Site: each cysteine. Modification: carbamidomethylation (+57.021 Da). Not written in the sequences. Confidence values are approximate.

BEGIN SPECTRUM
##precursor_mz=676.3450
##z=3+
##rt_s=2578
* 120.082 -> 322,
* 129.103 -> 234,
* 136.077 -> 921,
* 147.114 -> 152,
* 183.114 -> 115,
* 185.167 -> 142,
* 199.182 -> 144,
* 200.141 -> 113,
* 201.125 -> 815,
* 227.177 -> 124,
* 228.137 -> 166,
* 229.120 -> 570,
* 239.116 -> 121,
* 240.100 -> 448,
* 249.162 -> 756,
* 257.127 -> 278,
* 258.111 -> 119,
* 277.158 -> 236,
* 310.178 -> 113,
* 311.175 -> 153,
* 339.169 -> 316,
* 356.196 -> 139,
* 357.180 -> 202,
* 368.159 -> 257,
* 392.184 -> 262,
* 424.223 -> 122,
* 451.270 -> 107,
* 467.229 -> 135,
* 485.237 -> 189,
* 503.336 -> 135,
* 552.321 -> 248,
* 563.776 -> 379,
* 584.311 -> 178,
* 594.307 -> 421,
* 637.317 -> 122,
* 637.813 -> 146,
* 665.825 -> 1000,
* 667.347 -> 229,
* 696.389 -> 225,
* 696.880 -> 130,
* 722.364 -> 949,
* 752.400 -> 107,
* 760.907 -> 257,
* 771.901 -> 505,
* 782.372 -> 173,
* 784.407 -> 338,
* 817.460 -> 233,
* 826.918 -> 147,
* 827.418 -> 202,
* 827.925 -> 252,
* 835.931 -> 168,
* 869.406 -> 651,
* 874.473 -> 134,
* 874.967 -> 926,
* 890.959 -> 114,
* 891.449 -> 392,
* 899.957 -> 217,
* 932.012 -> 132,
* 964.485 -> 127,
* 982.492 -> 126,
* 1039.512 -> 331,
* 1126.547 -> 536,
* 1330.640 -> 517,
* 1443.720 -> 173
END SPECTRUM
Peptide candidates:
* VEQQVIGFSGLSDDKNYK (prob. 99%)
Modifications: none | Theoretical neutral mass: 2026.0007 Da | Error: +6.1 ppm | Explained intensity: 71% | Taxon: Homo sapiens | Measured neutral mass: 2026.013 Da | Order not fixed by the main ion series: none
Fragment annotation: 120.082 -> Imm-F | 129.103 -> y1-H2O | 136.077 -> Imm-Y | 147.114 -> y1 | 200.141 -> QV-CO internal | 201.125 -> a2 | 228.137 -> QV internal | 229.120 -> b2 | 240.100 -> EQ-H2O internal | 257.127 -> QQ internal | 258.111 -> EQ internal | 310.178 -> y2 | 339.169 -> b3-H2O | 356.196 -> QQV internal | 357.180 -> b3 | 424.223 -> y3 | 467.229 -> b4-H2O | 485.237 -> b4 | 552.321 -> y4 | 563.776 -> y10++ | 584.311 -> b5 | 637.317 -> y11++ | 637.813 -> y11++ 13C | 665.825 -> y12++ | 667.347 -> y5 | 722.364 -> y13++ | 771.901 -> y14++ | 782.372 -> y6 | 826.918 -> y15-H2O++ | 827.418 -> y15-NH3++ | 827.925 -> y15-NH3++ 13C | 835.931 -> y15++ | 869.406 -> y7 | 890.959 -> y16-H2O++ | 891.449 -> y16-NH3++ | 899.957 -> y16++ | 964.485 -> y17++ | 982.492 -> y8 | 1039.512 -> y9 | 1126.547 -> y10 | 1330.640 -> y12 | 1443.720 -> y13

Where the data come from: Sample source (organism): Homo sapiens. The technique used to fragment the peptides was HCD.